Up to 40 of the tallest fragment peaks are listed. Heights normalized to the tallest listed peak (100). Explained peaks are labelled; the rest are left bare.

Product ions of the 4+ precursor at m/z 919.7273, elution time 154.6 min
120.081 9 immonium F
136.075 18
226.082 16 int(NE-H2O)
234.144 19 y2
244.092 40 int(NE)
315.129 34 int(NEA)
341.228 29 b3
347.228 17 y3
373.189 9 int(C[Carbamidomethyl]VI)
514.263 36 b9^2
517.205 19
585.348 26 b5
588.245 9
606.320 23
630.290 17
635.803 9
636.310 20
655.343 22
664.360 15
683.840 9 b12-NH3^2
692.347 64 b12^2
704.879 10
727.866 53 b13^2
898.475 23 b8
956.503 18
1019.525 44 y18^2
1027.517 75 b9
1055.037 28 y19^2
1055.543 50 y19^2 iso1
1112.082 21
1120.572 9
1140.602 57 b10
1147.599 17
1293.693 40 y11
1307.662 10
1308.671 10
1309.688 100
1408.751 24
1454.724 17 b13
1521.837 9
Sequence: AIRPFPTN[Deamidated]EINEALAGSEC[Carbamidomethyl]VIVPEHNIIGWLSK (85%)
PTMs: deamidation on N8 and carbamidomethylation on C19
Calculated monoisotopic mass: 3674.8767 Da
Error: +0.9 ppm
Intensity explained: 65%

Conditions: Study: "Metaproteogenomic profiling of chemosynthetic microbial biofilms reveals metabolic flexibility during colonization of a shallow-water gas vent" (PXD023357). Recorded for this sample: organism: microbial mat metagenome (Epsilon- and Gammaproteobacteria); material: filamentous microbial biofilm; setting: shallow-water marine gas vent, about 3 m depth; extract: total protein, Laemmli buffer and urea, in-gel trypsin digest; method: label-free nanoLC-MS/MS, C18, Q Exactive HF, data-dependent acquisition. Proteins were cut into peptides with trypsin.